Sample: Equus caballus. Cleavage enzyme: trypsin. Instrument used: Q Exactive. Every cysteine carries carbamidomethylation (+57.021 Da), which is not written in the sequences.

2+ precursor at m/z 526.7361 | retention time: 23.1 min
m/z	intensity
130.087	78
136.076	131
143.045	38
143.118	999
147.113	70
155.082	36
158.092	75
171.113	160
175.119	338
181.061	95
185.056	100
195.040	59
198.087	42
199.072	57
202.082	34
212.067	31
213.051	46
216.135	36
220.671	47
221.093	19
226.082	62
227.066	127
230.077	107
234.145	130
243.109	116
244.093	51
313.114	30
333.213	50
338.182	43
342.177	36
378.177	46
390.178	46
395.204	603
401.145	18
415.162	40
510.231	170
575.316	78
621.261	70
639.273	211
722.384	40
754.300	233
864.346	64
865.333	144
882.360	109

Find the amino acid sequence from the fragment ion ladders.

The precursor ion (m/z 526.7361, charge 2+) has a neutral mass of 1051.458 Da.

Take water plus a proton (19.018) as the start and read the y series from the C-terminus:
y1 175.119: +156.101 = R
y2 338.182: +163.063 = Y
y3 395.204: +57.022 = G
y4 510.231: +115.027 = D
y5 639.273: +129.042 = E
y6 754.300: +115.027 = D
y7 882.360: +128.060 = Q
Final y -> MH+: 170.10 = maybe A + V, or G + L/I; order not shown

These singly charged ions give only part of the sequence: <gap 170.10>QDEDGYR.

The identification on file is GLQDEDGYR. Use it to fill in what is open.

170.10 Da is GL, whose residues add up to 170.106.
The whole peptide comes to 1051.457 Da, against 1051.458 measured.

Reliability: 0.99
Peak assignments: imm Y (136.076) | a2 (143.118) | y1-NH3 (158.092) | b2 (171.113) | y1 (175.119) | internal GY (221.093) | internal QD (244.093) | y2 (338.182) | y3-NH3 (378.177) | y3 (395.204) | y4 (510.231) | y5-H2O (621.261) | y5 (639.273) | y6 (754.300) | y7-H2O (864.346) | y7-NH3 (865.333) | y7 (882.360)